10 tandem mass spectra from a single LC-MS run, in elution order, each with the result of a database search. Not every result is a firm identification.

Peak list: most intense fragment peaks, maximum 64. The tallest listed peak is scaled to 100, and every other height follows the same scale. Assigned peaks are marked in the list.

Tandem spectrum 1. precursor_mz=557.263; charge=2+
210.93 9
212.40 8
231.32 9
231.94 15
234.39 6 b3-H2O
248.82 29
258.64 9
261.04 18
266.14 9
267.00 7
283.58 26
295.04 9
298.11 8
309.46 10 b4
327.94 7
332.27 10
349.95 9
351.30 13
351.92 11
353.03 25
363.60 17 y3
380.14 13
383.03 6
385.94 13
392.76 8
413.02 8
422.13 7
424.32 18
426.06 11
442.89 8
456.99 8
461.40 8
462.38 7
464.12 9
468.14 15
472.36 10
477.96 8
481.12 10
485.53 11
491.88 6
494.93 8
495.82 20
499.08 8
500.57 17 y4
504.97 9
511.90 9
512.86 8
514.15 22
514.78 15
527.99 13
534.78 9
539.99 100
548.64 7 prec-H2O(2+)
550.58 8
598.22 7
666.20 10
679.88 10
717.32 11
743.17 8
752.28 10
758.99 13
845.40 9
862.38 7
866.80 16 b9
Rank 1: GGHGAHPHDTK [0.65]; other [0.35]

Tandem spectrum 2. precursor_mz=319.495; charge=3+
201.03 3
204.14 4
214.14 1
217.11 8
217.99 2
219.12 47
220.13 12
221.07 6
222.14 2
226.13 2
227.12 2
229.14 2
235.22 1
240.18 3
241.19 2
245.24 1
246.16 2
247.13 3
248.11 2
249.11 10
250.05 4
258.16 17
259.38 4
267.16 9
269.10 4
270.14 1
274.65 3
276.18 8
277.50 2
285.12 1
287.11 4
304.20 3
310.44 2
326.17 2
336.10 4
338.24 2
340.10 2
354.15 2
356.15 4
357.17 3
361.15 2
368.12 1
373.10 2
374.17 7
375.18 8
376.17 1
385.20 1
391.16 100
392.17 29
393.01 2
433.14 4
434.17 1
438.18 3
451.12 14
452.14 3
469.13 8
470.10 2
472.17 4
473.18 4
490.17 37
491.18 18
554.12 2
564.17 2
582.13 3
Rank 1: unassigned

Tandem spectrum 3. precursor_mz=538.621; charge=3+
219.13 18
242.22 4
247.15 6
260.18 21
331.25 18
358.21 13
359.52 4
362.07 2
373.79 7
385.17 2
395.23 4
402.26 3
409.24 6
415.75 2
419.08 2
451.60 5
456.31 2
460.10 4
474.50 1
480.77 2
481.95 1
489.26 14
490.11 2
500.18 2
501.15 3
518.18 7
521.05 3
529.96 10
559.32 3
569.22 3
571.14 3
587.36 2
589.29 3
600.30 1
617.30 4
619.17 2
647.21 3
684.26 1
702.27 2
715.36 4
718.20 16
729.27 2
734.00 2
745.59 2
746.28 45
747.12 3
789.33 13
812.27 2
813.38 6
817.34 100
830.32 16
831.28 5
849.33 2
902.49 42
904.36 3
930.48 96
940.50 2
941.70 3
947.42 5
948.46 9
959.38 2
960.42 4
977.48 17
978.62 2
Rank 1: unidentified

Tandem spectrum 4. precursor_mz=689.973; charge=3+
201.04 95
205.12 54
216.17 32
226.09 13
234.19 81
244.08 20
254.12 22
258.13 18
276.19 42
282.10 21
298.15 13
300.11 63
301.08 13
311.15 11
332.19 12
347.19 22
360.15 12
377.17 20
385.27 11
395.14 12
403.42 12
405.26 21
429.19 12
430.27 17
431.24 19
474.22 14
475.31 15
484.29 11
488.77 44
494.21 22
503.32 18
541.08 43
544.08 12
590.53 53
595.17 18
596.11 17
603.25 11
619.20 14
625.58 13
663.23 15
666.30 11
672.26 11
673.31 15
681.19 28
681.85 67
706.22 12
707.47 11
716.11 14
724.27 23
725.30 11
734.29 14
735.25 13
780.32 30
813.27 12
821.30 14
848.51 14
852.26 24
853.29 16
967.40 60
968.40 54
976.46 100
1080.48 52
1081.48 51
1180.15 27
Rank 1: unknown

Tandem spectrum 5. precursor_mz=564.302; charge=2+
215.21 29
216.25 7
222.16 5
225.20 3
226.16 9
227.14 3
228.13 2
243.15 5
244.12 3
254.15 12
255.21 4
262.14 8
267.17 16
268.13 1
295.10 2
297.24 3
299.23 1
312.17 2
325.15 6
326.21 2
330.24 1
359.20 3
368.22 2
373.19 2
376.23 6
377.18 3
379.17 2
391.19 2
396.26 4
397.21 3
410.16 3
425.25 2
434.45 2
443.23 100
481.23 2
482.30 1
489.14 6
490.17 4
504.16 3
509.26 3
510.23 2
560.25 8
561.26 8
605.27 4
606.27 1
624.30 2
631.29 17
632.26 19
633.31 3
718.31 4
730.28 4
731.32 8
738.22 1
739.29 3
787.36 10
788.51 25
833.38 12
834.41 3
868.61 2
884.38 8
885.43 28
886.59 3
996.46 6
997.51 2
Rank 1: unknown

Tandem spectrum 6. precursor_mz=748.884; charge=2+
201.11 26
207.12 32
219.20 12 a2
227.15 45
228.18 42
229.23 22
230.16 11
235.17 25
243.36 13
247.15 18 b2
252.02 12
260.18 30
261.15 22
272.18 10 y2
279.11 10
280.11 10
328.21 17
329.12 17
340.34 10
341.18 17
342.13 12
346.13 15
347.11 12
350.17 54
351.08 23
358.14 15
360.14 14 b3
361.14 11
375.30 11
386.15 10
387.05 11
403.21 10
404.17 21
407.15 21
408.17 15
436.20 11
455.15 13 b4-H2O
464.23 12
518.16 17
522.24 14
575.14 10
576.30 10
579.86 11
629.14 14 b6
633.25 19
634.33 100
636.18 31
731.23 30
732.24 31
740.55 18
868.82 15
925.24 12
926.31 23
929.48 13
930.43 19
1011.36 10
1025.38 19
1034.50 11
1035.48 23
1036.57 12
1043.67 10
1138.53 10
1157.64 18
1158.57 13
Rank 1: DMIIVGGYNVYPR [0.40]; other [0.60]

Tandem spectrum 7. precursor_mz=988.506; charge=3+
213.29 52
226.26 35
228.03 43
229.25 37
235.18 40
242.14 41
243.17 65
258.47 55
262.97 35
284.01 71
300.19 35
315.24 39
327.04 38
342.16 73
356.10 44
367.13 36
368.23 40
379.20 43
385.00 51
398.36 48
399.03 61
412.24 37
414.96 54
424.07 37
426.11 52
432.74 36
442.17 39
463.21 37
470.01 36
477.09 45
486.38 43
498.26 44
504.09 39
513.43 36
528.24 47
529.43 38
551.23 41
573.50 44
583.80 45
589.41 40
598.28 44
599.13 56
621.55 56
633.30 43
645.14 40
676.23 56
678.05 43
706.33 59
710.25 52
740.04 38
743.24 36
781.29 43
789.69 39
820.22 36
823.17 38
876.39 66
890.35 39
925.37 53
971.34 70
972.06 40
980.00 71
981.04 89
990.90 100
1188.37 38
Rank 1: no peptide assigned

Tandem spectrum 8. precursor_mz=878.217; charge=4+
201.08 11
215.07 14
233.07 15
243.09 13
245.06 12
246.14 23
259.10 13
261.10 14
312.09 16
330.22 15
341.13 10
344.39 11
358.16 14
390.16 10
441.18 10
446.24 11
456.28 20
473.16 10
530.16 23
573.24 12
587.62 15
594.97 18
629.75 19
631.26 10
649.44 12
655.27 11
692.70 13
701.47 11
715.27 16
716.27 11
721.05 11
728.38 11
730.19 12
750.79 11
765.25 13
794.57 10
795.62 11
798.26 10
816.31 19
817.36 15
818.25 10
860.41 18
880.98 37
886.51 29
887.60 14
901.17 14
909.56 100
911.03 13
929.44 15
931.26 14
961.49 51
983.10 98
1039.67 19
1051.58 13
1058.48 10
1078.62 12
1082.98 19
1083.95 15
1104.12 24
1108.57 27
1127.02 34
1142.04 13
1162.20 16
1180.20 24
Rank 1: no reliable match

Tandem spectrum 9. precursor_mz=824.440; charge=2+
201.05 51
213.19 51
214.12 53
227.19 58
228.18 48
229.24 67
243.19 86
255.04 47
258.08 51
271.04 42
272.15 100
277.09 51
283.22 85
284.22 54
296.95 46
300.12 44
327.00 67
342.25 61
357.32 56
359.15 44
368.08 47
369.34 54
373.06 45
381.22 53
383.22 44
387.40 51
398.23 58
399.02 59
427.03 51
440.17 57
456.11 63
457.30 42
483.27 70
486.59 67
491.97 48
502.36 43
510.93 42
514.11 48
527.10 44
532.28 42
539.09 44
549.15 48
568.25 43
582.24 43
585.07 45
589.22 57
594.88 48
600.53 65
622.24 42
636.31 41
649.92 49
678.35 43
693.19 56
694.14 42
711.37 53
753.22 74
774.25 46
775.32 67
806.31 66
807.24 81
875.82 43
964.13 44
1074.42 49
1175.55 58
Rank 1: unidentified

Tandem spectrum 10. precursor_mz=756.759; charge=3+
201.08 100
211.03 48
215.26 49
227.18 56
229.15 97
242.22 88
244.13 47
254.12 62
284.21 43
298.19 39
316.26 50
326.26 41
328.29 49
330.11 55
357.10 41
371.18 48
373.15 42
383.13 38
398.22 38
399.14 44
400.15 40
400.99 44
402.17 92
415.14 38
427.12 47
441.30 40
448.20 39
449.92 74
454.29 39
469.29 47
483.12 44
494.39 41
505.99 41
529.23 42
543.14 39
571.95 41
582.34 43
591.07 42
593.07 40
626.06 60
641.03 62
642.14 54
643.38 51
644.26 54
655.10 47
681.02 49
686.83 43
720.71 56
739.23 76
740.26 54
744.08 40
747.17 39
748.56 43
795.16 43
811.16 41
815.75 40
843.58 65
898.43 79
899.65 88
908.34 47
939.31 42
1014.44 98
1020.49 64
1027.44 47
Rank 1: unknown

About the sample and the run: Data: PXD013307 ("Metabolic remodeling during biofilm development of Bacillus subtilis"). The sample under study is from Bacillus subtilis subsp. subtilis NCIB 3610 = ATCC 6051 = DSM 10. Time-resolved study of metabolic remodeling during pellicle biofilm development in Bacillus subtilis, combining metabolomics, transcriptomics and proteomics. Biofilm cells were sampled at time points from 8 to 32 hours of growth; these runs are proteomic analyses of late biofilm time points. The sample: strain: NCIB 3610; material: pellicle biofilm cells; time: 32 h. Protease used: trypsin. Note that fragmentation was by HCD. Fragment tolerance: 0.5 m/z.